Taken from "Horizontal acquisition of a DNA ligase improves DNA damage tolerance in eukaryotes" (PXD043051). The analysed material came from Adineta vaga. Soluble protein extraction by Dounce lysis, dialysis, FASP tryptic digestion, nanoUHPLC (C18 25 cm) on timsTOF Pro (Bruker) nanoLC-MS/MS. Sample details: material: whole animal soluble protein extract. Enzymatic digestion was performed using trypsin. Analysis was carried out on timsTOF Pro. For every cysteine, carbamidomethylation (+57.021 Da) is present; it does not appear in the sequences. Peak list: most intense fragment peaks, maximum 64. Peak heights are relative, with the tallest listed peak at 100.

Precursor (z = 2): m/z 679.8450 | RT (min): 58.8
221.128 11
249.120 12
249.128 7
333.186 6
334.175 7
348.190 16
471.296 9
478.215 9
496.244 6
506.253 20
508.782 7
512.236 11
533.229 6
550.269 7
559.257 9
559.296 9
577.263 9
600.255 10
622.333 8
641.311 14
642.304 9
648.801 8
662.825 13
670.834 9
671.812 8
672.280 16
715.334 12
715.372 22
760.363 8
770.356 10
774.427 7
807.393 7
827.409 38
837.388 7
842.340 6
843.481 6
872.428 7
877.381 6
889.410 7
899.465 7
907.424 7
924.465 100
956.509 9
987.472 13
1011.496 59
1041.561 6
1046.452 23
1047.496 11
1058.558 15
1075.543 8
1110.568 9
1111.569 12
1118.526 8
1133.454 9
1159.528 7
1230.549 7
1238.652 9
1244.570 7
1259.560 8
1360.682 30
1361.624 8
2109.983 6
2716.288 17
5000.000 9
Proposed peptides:
1) TFVSPSVSMTFR, probable
Modified residues: none | Elemental formula: C61H95N15O18S | Monoisotopic mass: 1357.6700 Da | Error: +4.0 ppm | Bonds covered: 5 of 11 | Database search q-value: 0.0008 | Observed mass: 1357.675 Da | Order not shown by the fragments: T1-F2, S6-V7, S8-R12
Fragment ions:
  641.311 y5
  827.409 y7 +SV
  924.465 y8 +P
  1011.496 y9 +S
  506.253 y9(2+)
  1110.568 y10 +V
  348.190 b3 +TFV
  221.128 a2
  670.834 precursor-H2O(2+)
  334.175 int(FVS)
  1111.569 y10 isotope